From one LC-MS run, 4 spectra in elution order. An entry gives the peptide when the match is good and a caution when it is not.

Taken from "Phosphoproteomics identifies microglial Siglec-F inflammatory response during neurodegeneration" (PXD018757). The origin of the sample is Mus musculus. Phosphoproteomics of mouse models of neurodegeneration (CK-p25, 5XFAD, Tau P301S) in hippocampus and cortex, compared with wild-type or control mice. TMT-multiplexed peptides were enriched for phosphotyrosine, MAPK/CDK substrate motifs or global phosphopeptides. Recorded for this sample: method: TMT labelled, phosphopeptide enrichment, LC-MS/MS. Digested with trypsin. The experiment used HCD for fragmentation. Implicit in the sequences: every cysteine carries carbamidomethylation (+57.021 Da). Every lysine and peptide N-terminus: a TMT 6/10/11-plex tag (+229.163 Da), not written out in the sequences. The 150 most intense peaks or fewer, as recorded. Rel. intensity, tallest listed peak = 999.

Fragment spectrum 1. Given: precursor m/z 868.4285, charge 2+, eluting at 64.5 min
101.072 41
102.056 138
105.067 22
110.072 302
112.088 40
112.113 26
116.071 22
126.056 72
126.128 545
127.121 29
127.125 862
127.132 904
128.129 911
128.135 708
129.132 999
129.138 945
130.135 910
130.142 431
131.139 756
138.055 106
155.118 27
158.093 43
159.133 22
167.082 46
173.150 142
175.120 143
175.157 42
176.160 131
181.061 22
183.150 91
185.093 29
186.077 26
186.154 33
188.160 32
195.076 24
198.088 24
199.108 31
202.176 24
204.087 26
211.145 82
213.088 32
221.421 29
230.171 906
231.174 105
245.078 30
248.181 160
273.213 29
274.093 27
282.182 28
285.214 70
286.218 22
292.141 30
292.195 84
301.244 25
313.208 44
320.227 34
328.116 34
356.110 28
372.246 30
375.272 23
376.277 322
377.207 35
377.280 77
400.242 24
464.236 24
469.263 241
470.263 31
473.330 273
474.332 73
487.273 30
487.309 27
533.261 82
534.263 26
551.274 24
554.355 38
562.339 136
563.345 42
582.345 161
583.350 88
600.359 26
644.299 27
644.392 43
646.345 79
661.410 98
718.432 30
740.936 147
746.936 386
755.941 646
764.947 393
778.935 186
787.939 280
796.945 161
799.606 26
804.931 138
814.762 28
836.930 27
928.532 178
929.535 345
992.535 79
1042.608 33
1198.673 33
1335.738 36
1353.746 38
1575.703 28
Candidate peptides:
1. M[+15.9949]SS[+79.9663]IPSM[+15.9949]VGEK (confidence 0.80)
2. M[+15.9949]S[+79.9663]SIPSM[+15.9949]VGEK (confidence 0.05)
Protein's organism: Mus musculus
Labelled peaks under the best match: 102.056 [imm E], 126.128 [tag reporter], 127.121 [tag reporter], 127.125 [tag reporter], 127.132 [tag reporter], 128.129 [tag reporter], 128.135 [tag reporter], 129.132 [tag reporter], 129.138 [tag reporter], 130.135 [tag reporter], 130.142 [tag reporter], 131.139 [tag reporter], 230.171 [whole tag], 231.174 [whole tag isotope], 376.277 [y1+], 377.207 [b1+], 377.280 [y1+ isotope], 400.242 [b2-CH4SO+], 464.236 [b2+], 487.309 [y2-H2O+], 533.261 [b3-H3PO4+], 534.263 [b3-H3PO4+ isotope], 562.339 [y3+], 563.345 [y3+ isotope], 646.345 [b4-H3PO4+], 661.410 [y4+], 928.532 [y7-CH4SO+], 992.535 [y7+]

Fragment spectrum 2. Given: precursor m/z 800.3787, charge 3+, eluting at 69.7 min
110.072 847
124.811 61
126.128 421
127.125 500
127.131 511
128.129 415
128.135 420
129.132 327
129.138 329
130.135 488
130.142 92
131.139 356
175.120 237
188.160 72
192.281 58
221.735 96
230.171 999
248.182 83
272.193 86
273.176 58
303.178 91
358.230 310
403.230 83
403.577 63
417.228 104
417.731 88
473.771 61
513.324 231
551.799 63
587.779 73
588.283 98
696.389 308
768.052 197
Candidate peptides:
1. QPPGSHLSS[+79.9663]YTESTSVEQR (confidence 0.25)
2. QPPGSHLS[+79.9663]SYTESTSVEQR (confidence 0.15)
3. QPPGSHLSSYTES[+79.9663]TSVEQR (confidence 0.15)
4. QPPGSHLSSYTESTS[+79.9663]VEQR (confidence 0.10)
Labelled peaks under the best match: 110.072 [imm H], 126.128 [tag reporter], 127.125 [tag reporter], 127.131 [tag reporter], 128.129 [tag reporter], 128.135 [tag reporter], 129.132 [tag reporter], 129.138 [tag reporter], 130.135 [tag reporter], 130.142 [tag reporter], 131.139 [tag reporter], 175.120 [y1+], 230.171 [whole tag], 303.178 [y2+], 358.230 [b1+], 417.228 [b6++], 417.731 [b6++ isotope], 473.771 [b7++], 551.799 [b9-H3PO4++], 696.389 [b5+]

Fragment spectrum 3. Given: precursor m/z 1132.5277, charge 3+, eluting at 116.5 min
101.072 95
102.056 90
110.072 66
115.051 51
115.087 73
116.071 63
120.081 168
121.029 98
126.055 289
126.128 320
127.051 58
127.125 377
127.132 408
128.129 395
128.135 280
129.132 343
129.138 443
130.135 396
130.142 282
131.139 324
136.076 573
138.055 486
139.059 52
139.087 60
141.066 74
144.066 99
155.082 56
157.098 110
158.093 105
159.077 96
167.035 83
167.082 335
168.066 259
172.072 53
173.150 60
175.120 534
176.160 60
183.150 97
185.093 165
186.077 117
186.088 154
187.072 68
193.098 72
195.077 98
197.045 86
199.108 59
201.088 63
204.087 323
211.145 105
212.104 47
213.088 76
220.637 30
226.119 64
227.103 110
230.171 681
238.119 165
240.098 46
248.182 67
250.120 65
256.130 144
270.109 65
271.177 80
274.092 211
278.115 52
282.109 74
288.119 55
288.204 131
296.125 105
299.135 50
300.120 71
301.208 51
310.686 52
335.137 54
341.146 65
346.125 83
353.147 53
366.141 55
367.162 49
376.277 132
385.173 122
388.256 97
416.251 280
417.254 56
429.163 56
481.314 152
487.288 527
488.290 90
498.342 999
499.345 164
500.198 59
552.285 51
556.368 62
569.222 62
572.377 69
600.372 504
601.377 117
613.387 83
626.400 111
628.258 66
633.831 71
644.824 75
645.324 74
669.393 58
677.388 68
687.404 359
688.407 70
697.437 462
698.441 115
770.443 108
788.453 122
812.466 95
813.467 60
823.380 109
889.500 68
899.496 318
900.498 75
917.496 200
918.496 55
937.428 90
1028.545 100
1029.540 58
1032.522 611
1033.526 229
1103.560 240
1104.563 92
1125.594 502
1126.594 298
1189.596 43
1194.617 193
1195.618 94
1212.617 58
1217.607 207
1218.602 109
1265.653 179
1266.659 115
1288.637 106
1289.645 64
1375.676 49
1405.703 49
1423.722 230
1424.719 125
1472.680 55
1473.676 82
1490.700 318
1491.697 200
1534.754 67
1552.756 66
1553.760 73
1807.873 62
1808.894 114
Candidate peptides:
1. WALSTEDANASDPSAEGTAS[+79.9663]PESDAQPLIR (confidence 0.95)
Share of listed intensity explained: 76%
Protein's organism: Mus musculus
Labelled peaks: 101.072 [imm Q], 102.056 [imm E], 126.128 [tag reporter], 127.125 [tag reporter], 127.132 [tag reporter], 128.129 [tag reporter], 128.135 [tag reporter], 129.132 [tag reporter], 129.138 [tag reporter], 130.135 [tag reporter], 130.142 [tag reporter], 131.139 [tag reporter], 141.066 [internal-AS-H2O], 157.098 [internal-PS-CO], 158.093 [y1-NH3+], 159.077 [internal-AS], 167.082 [internal-PS-H2O], 175.120 [y1+], 183.150 [internal-PL-CO], 185.093 [internal-PS], 186.088 [internal-AN], 187.072 [internal-DA], 199.108 [internal-PE-CO], 201.088 [internal-AE], 211.145 [internal-PL], 213.088 [internal-DP], 226.119 [internal-QP], 227.103 [internal-PE], 230.171 [whole tag], 238.119 [internal-PSA-H2O], 256.130 [internal-PSA], 270.109 [internal-SAE-H2O], 271.177 [y2-NH3+], 282.109 [internal-SDP-H2O], 288.119 [internal-SAE], 288.204 [y2+], 300.120 [internal-SDP], 346.125 [internal-TED], 385.173 [internal-PSAE], 388.256 [a1+], 416.251 [b1+], 417.254 [b1+ isotope], 429.163 [internal-PESD], 481.314 [y4-NH3+], 487.288 [b2+], 488.290 [b2+ isotope], 498.342 [y4+], 499.345 [y4+ isotope], 500.198 [internal-PESDA], 572.377 [a3+], 600.372 [b3+], 601.377 [b3+ isotope], 626.400 [y5+], 628.258 [internal-PESDAQ], 669.393 [b4-H2O+], 687.404 [b4+], 688.407 [b4+ isotope], 697.437 [y6+], 698.441 [y6+ isotope], 770.443 [b5-H2O+], 788.453 [b5+], 812.466 [y7+], 813.467 [y7+ isotope], 889.500 [a6+], 899.496 [y8+], 900.498 [y8+ isotope], 917.496 [b6+], 918.496 [b6+ isotope], 1028.545 [y9+], 1029.540 [y9+ isotope], 1032.522 [b7+], 1033.526 [b7+ isotope], 1103.560 [b8+], 1104.563 [b8+ isotope], 1125.594 [y10+], 1126.594 [y10+ isotope], 1194.617 [y11-H3PO4+], 1195.618 [y11-H3PO4+ isotope], 1217.607 [b9+], 1218.602 [b9+ isotope], 1265.653 [y12-H3PO4+], 1266.659 [y12-H3PO4+ isotope], 1288.637 [b10+], 1289.645 [b10+ isotope], 1375.676 [b11+], 1423.722 [y14-H3PO4+], 1424.719 [y14-H3PO4+ isotope], 1472.680 [b12-H2O+], 1473.676 [b12-NH3+], 1490.700 [b12+], 1491.697 [b12+ isotope], 1552.756 [y15-H3PO4+], 1553.760 [y15-H3PO4+ isotope], 1807.873 [y18-H3PO4+]

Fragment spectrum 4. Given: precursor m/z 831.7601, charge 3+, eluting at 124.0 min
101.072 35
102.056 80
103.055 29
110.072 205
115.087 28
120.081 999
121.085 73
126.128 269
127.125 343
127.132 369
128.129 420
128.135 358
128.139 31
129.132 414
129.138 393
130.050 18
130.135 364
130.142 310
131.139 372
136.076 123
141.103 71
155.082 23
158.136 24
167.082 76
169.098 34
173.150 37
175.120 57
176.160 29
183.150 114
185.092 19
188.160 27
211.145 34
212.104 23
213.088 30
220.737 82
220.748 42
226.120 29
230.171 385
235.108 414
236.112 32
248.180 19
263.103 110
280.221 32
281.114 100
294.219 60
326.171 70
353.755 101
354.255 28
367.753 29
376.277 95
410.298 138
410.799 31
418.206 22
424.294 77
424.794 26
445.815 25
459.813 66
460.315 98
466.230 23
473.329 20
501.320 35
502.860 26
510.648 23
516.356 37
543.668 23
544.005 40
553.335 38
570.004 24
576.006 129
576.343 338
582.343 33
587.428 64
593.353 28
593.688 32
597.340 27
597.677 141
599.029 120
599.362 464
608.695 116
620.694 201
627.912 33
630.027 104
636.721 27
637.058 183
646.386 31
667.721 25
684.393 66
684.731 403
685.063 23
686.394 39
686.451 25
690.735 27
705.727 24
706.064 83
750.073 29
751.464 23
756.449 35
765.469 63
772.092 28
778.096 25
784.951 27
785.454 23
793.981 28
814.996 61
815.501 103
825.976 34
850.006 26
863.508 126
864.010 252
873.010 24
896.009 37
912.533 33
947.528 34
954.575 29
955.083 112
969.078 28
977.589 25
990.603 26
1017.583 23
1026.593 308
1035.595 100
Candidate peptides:
1. KFLALM[+15.9949]REEGAS[+79.9663]PLDFD (confidence 0.90)
Share of listed intensity explained: 45%
Protein's organism: Mus musculus
Labelled peaks: 102.056 [imm E], 120.081 [imm F], 121.085 [imm F isotope], 126.128 [tag reporter], 127.125 [tag reporter], 127.132 [tag reporter], 128.129 [tag reporter], 128.135 [tag reporter], 128.139 [tag reporter], 129.132 [tag reporter], 129.138 [tag reporter], 130.135 [tag reporter], 130.142 [tag reporter], 131.139 [tag reporter], 230.171 [whole tag], 263.103 [y2-H2O+], 281.114 [y2+], 294.219 [b1++], 367.753 [b2++], 424.294 [b3++], 424.794 [b3++ isotope], 459.813 [b4++], 516.356 [b5++], 587.428 [b1+]